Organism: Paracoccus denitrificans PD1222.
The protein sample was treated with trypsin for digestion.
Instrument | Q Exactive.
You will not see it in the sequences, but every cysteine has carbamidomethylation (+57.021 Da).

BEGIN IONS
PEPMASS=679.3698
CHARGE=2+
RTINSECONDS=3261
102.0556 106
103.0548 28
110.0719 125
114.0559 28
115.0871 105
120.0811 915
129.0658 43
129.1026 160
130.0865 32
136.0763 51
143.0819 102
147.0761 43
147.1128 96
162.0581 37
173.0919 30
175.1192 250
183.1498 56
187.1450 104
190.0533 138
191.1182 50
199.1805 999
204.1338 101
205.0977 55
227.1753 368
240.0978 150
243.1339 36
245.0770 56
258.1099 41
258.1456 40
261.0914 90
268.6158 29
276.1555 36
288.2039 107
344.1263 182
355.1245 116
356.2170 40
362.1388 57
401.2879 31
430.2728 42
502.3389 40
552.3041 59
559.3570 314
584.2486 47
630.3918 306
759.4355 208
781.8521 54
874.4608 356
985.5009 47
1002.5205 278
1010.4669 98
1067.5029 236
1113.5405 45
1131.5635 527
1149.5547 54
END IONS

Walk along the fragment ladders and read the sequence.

Neutral precursor mass: 1356.725 Da, from m/z 679.3698 at charge 2+.

y fragments, read from the C-terminus, starting with one water and one proton (19.018):
y1 175.1192: +156.1014 = R
y2 288.2039: +113.0847 = L/I
y3 401.2879: +113.0840 = L/I
y4 502.3389: +101.0510 = T
y5 559.3570: +57.0181 = G
y6 630.3918: +71.0348 = A
y7 759.4355: +129.0437 = E
y8 874.4608: +115.0253 = D
y9 1002.5205: +128.0597 = Q
y10 1131.5635: +129.0430 = E
From the last y ion to the whole peptide (MH+): 226.17 = a gap consistent with L/I + L/I

b series, N-terminal end first, starting from the mass of a proton (1.007):
b2 227.1753: +226.1680 = a gap consistent with L/I + L/I
b3 356.2170: +129.0417 = E

Sequence with mass gaps: <226.1680>EQDEAGTLLR. L stands for leucine or isoleucine, which have the same mass.

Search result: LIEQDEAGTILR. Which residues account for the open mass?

- LI: calculated 226.168, observed 226.1680
Peptide mass: 1356.725 Da (calculated).

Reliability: very strong, 99%
Annotated peaks:
a2: 199.1805
y10: 1131.5635
b2: 227.1753
y8: 874.4608
y5: 559.3570
y6: 630.3918
y9: 1002.5205
y1: 175.1192
y7: 759.4355
internal-EQ-H2O: 240.0978
y2: 288.2039
immonium E: 102.0556
internal-DE: 245.0770
y9-NH3: 985.5009
y10-H2O: 1113.5405
internal-AG: 129.0658
internal-EQ: 258.1099
b3: 356.2170
y4: 502.3389
internal-IE: 243.1339
y3: 401.2879